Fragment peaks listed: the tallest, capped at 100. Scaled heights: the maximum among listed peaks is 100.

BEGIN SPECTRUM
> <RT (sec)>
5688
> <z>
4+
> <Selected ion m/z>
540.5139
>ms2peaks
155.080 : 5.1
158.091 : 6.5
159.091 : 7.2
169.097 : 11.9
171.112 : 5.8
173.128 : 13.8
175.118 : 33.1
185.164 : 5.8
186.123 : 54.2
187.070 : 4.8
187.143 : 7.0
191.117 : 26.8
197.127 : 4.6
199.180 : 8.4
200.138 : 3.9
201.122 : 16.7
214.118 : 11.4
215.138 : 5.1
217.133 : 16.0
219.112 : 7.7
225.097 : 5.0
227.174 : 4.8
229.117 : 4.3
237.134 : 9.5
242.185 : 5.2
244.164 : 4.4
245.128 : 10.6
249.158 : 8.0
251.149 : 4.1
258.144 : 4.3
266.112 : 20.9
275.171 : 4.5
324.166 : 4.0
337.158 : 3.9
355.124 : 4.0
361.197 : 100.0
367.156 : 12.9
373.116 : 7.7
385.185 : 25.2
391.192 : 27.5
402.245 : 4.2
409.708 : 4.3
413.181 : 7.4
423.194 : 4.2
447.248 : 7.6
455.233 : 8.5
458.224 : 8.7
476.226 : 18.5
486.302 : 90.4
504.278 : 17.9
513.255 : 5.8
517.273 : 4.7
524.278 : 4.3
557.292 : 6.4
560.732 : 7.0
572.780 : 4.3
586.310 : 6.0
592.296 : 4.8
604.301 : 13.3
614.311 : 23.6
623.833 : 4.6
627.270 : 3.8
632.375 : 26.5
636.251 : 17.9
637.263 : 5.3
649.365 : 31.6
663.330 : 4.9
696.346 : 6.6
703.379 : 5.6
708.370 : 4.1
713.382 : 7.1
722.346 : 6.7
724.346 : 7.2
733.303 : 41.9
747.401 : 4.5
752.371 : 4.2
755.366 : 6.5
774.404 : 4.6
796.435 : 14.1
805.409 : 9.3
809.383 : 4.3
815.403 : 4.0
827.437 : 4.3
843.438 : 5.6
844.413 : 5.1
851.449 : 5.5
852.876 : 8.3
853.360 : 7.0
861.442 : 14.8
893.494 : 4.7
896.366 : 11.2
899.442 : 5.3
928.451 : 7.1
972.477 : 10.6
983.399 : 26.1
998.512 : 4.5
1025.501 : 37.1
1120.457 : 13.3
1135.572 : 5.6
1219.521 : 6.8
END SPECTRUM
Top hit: NVLKEENIVHSYPC[Carbamidomethyl]DWR - 99%
Mods: carbamidomethylation on C14
Elemental formula: C95H143N27O29S
Calculated monoisotopic mass: 2158.0266 Da
Precursor mass error: -0.0 ppm
Explained intensity: 34%
Bonds covered: 12 of 16
Species: Mus musculus
Annotated peaks: y1 175.118; y2 361.197; y3 476.226; y4 636.251; y5 733.303; y5²⁺ 367.156; y6 896.366; y7 983.399; y8 1120.457; y8²⁺ 560.732; y9 1219.521; y13²⁺ 852.876; b2 214.118; b6 713.382; y1-NH3 158.091; b6-NH3 696.346; a2 186.123; int(VHS) 324.166; int(PC[Carbamidomethyl]D) 373.116; immonium W 159.091

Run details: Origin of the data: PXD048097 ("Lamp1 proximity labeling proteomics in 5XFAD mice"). The specimen is from Mus musculus. Sample conditions: treatment: proximity labeling with Lamp1 bait. Cleaved with trypsin. For these measurements the instrument was Q Exactive and fragmentation was done by HCD.